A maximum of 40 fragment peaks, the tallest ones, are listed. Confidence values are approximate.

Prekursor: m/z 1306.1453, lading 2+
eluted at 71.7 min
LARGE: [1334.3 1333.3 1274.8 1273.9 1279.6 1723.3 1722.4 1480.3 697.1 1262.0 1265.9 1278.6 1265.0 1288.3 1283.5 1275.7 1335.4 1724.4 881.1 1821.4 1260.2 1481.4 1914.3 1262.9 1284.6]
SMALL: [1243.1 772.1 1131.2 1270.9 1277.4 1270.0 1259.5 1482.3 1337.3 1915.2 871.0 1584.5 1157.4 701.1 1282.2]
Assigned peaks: 697.1 is y7+; 701.1 is b8-H2O+; 772.1 is b9-H2O+; 871.0 is b10-H2O+; 881.1 is y9+; 1131.2 is b12+; 1260.2 is b13-H2O+; 1278.6 is b13+; 1333.3 is y13+; 1584.5 is b16-H2O+
Leading candidate: M(ox)TGADGGLAVNQFPLNQAISSYGVGK, probability 0.60
Precursor neutral mass: 2610.276 Da

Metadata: The protein sample was treated with trypsin for digestion. Fragmented by CID. Fragment tolerance: 0.5 m/z.